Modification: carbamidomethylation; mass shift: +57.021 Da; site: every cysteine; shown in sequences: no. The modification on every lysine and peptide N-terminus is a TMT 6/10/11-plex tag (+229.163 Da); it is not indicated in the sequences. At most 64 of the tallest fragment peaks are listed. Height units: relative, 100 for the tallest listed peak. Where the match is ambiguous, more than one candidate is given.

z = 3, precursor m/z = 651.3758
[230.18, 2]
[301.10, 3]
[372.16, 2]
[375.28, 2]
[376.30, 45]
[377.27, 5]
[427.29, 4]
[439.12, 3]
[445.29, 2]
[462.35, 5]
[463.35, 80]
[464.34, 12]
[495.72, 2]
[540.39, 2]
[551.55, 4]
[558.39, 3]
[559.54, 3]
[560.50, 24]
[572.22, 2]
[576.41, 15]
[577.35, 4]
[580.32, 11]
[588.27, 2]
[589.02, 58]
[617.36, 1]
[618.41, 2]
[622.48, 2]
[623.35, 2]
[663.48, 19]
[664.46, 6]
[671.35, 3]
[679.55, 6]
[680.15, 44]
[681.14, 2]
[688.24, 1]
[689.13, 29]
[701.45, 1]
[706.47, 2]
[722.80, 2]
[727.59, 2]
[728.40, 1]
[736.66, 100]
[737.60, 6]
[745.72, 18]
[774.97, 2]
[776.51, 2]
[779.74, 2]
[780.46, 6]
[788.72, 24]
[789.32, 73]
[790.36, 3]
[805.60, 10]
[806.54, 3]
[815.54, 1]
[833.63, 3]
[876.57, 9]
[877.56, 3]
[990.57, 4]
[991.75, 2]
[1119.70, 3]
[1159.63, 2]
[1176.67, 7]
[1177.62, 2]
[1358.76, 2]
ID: VTEFVANEGLSLSK [99%]
Modified residues: only the fixed ones; Elemental formula: C82[13C]8H148N18[15N]2O27; Mass error: +1.2 ppm; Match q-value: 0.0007; Residues whose order the peaks leave open: V1-F4
Identified fragments: 376.30 [y1] | 377.27 [y1 iso1] | 463.35 [y2] | 464.34 [y2 iso1] | 551.55 [b8-H2O 2+] | 558.39 [y3-H2O] | 560.50 [b8 2+] | 576.41 [y3] | 577.35 [y3 iso1] | 589.02 [b9 2+] | 663.48 [y4] | 664.46 [y4 iso1] | 680.15 [b11-H2O 2+] | 689.13 [b11 2+] | 706.47 [b4] | 736.66 [b12-H2O 2+] | 745.72 [b12 2+] | 776.51 [y5] | 789.32 [b13 2+] | 805.60 [b5] | 806.54 [b5 iso1] | 833.63 [y6] | 876.57 [b6] | 877.56 [b6 iso1] | 990.57 [b7] | 991.75 [b7 iso1] | 1119.70 [b8] | 1176.67 [b9] | 1177.62 [b9 iso1]

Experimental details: Sample organism: Pelagomonas calceolata. The study examines how the marine pelagophyte Pelagomonas calceolata acclimates to combined iron and light limitation. Cultures grown at high or low light and iron replete, deplete, or iron-resupplied were sampled at day and night for TMT-labelled proteomics, pooled into five TMT 10-plex sets with internal reference channels and fractionated by high-pH chromatography. Recorded for this sample: strain: CCMP1756; material: cells; medium: Aquil synthetic seawater; mixed conditions: iron replete, deplete and resupply at high and low light, day and night, plus pooled reference; fraction: 3. Protease used: trypsin. Instrument used: LTQ Orbitrap Velos. Fragmentation used: CID. Low-resolution MS/MS; allow 0.5 m/z on fragment masses.